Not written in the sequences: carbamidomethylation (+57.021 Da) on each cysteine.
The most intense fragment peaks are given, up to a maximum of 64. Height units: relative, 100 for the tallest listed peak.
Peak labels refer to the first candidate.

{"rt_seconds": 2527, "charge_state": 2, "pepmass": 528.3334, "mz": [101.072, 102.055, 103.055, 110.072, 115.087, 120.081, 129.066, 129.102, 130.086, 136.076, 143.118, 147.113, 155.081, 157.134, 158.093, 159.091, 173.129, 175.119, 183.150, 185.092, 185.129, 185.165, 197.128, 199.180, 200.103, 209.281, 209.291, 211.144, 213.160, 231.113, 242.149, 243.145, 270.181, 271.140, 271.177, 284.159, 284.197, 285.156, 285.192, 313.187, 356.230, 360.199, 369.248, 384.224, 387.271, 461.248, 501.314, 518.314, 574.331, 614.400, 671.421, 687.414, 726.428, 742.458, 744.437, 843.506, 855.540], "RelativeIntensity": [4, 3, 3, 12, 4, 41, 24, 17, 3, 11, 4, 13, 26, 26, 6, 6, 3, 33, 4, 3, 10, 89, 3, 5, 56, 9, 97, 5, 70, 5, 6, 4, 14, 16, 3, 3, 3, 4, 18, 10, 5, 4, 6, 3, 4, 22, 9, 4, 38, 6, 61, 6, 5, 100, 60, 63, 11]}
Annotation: y1 (175.119); y3 (360.199); y4 (461.248); y5 (574.331); y6 (687.414); y7 (744.437); y8 (843.506); b2 (213.160); b4 (369.248); y1-NH3 (158.093); y7-H2O (726.428); a2 (185.165); int(LVG) (270.181); int(GIL) (284.197)
Suggested sequence: VLVGILTANR (very high, 99%)
Chemical formula: C47H86N14O13
Calculated monoisotopic mass: 1054.6499 Da
Intensity explained: 39%
Bonds covered: 7 of 9
Stretches of unproven order: V1-L2, A8-N9

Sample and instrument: Source organism: Macrostomum lignano. Sample details: strain: DV1; material: tail tissue; extract: deglycosylated. Peptides were produced with trypsin as the protease. Fragmentation by HCD; spectra measured on Q Exactive.